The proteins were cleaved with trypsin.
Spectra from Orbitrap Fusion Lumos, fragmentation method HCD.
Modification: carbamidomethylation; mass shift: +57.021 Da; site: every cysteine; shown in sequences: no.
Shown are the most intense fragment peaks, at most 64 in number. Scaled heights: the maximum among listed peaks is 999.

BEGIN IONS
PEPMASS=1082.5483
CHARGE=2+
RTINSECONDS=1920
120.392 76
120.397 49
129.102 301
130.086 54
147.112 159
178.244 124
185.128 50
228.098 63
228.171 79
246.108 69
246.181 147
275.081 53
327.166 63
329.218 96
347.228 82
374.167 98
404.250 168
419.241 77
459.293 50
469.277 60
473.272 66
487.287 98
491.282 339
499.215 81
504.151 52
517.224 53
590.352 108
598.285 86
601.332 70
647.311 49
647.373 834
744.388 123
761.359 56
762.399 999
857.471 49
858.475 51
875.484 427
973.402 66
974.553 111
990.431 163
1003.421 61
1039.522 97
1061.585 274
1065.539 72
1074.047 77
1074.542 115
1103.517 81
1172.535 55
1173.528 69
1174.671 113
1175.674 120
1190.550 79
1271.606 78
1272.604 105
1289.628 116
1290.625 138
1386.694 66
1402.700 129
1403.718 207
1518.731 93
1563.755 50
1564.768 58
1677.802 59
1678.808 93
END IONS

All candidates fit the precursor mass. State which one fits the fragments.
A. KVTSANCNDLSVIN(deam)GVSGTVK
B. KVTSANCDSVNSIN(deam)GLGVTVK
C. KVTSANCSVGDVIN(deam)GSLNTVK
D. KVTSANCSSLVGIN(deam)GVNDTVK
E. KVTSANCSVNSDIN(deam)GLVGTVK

Answer: A
In terms of matched b and y ions, the counts are 23 for A, 11 for B, 11 for C, 11 for D and 12 for E.

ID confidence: 0.99
Fragment matches:
129.10 → y1-H2O+
130.09 → y1-NH3+
147.11 → y1+
228.10 → int. SGT-H2O
228.17 → b2+
246.11 → int. SGT
246.18 → y2+
275.08 → int. NC
329.22 → b3+
347.23 → y3+
374.17 → int. TSAN
404.25 → y4+
459.29 → a5+
469.28 → b5-H2O+
473.27 → y5-H2O+
487.29 → b5+
491.28 → y5+
504.15 → int. NCND
590.35 → y6+
601.33 → b6+
647.37 → y7+
744.39 → y8-H2O+
761.36 → b7+
762.40 → y8+
857.47 → y9-H2O+
858.48 → y9-H2O+ isotope
875.48 → y9+
973.40 → b9-NH3+
974.55 → y10+
990.43 → b9+
1061.59 → y11+
1103.52 → b10+
1172.54 → b11-H2O+
1173.53 → b11-NH3+
1174.67 → y12+
1175.67 → y12+ isotope
1190.55 → b11+
1271.61 → b12-H2O+
1272.60 → b12-H2O+ isotope
1402.70 → b13+
1563.76 → y15+
1564.77 → y15+ isotope
1677.80 → y16+
1678.81 → y16+ isotope